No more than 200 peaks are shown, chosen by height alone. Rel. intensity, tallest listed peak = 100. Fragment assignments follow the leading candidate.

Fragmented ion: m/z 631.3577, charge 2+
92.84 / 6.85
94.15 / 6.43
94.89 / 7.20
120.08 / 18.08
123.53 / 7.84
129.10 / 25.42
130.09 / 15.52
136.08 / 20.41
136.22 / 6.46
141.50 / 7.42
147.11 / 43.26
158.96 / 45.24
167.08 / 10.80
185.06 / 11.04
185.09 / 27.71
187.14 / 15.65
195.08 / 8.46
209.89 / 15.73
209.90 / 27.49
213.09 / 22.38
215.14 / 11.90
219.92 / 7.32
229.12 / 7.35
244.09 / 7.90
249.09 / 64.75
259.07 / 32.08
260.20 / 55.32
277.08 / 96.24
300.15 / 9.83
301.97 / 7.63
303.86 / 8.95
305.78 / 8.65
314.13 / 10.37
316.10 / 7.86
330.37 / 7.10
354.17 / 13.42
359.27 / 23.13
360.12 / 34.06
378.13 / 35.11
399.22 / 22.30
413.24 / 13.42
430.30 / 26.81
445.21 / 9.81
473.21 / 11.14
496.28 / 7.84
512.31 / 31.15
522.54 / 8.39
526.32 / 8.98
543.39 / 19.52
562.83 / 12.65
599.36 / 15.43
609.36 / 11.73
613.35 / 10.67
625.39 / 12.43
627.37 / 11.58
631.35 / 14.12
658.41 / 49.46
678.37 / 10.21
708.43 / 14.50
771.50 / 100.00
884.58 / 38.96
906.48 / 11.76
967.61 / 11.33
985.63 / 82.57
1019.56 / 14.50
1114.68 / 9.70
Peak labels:
ion	m/z
y1-18	129.10
y1-17	130.09
y1	147.11
internal TI-28	187.14
b2-64	213.09
internal TI	215.14
internal ID	229.12
a2	249.09
b2-18	259.07
y2	260.20
b2	277.08
internal DLA	300.15
b3-64	314.13
y3	359.27
b3-18	360.12
b3	378.13
internal DLAV	399.22
internal IDLA	413.24
y4	430.30
b4-18	473.21
y5	543.39
precursor-64^2	599.36
y6	658.41
y7	771.50
y8	884.58
y9-18	967.61
y9	985.63
y10	1114.68
Interpretation: M[Oxidation]ETIIDLAVLK, confident, 99%
Molecular formula: C56H100N12O18S
Calculated monoisotopic mass: 1260.6999 Da
Share of listed intensity explained: 65%
Bond coverage: 10 of 10
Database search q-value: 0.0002
Protein match: Uncharacterized protein (NVIE_021730, A0A060HLV0)
Measured neutral mass: 1260.701 Da
Order taken from the database: none

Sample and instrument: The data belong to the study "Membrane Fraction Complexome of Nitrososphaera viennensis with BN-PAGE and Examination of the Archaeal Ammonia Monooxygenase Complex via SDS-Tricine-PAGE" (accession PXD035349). The sample is from Nitrososphaera viennensis EN76. Recorded for this sample: strain: EN76; material: membrane fraction; medium: freshwater medium with ammonium chloride and pyruvate; setting: continuous bioreactor culture; extract: n-dodecyl-beta-D-maltoside solubilised membrane proteins, gel bands. Protein cleavage by trypsin. The experiment used Q Exactive HF as its mass spectrometer. Multiply charged fragments may be listed at their singly charged m/z, since the data were charge-deconvoluted.